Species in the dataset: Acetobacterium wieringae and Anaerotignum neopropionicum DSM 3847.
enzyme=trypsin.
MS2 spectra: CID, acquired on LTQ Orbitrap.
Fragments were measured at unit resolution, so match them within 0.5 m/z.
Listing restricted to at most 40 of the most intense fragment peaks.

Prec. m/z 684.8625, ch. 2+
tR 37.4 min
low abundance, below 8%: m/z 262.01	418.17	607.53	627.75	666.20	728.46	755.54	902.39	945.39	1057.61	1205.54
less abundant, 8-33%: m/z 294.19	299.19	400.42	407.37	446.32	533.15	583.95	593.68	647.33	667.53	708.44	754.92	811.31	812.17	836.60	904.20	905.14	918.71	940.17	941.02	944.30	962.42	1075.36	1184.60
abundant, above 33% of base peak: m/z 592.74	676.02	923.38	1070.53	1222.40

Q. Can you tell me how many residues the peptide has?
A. Length: 12 residues.

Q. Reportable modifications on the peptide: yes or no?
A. No.

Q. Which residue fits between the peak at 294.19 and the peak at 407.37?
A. Gap 113.18: leucine or isoleucine (L/I), residue mass 113.08.

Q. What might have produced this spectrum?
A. ALNFSQDSVLFK
Certainty: 0.99

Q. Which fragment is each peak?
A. 294.19 is y2 | 299.19 is b3 | 407.37 is y3 | 418.17 is a4 | 446.32 is b4 | 533.15 is b5 | 583.95 is y10-H2O 2+ | 592.74 is y10 2+ | 676.02 is precursor-H2O 2+ | 708.44 is y6 | 836.60 is y7 | 923.38 is y8 | 962.42 is b9 | 1057.61 is b10-H2O | 1070.53 is y9 | 1075.36 is b10 | 1184.60 is y10 | 1205.54 is b11-NH3 | 1222.40 is b11

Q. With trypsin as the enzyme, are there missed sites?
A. There are none.